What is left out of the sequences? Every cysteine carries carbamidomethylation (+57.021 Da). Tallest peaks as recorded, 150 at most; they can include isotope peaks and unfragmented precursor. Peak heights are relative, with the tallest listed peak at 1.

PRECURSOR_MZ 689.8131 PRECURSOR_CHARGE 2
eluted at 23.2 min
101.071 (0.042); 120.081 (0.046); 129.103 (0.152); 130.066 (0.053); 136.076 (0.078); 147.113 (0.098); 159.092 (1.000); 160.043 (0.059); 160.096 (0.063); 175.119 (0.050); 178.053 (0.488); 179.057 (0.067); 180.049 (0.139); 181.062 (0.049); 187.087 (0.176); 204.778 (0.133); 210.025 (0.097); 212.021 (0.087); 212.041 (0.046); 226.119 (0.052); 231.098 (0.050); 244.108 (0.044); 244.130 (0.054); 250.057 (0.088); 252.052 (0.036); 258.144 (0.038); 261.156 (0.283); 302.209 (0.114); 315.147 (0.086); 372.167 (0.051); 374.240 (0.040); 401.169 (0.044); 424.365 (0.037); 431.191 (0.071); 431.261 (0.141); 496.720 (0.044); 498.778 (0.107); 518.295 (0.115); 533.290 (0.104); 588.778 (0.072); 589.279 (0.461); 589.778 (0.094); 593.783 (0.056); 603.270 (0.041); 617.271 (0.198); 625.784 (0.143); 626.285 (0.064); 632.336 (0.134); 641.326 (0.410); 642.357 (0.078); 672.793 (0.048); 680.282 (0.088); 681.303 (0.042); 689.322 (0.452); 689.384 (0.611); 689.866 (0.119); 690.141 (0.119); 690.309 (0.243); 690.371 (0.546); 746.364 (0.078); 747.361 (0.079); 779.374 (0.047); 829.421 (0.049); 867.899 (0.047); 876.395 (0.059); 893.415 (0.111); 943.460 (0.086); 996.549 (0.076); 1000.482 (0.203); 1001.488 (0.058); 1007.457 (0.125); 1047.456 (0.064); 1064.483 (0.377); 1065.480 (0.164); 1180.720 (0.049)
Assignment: GAWGNNM[Oxidation]NSGLNK
Conf.: 99%
Chemical formula: C56H87N19O20S; Calculated monoisotopic mass: 1377.6095 Da; Backbone bonds with an ion: 11 of 12; Precursor neutral mass: 1377.612 Da; Order taken from the database: G1-A2
What each peak is: 147.113 -> y1, 261.156 -> y2, 374.240 -> y3, 431.261 -> y4, 518.295 -> y5, 632.336 -> y6, 779.374 -> y7, 893.415 -> y8, 1007.457 -> y9, 1064.483 -> y10, 625.784 -> y11(2+), 315.147 -> b3, 372.167 -> b4, 129.103 -> y1-18, 244.130 -> y2-17, 829.421 -> y8-64, 876.395 -> y8-17, 943.460 -> y9-64, 1000.482 -> y10-64, 1047.456 -> y10-17, 593.783 -> y11-64(2+), 617.271 -> y11-17(2+), 101.071 -> a2, 681.303 -> p-17(2+), 244.108 -> int WG, 258.144 -> int SGL, 159.092 -> Imm-W, 160.096 -> Imm-W+i, 626.285 -> y11(2+)+i, 1001.488 -> y10-64+i, 1065.480 -> y10+i

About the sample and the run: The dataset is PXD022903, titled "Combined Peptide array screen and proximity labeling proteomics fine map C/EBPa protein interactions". The specimen is from Homo sapiens. The sample: strain: NB4; material: cells; extract: neutravidin pulldown of biotinylated proteins; method: BioID, label-free DDA, Q Exactive HF-X. Digestion was done with trypsin. Which fragmentation method? HCD.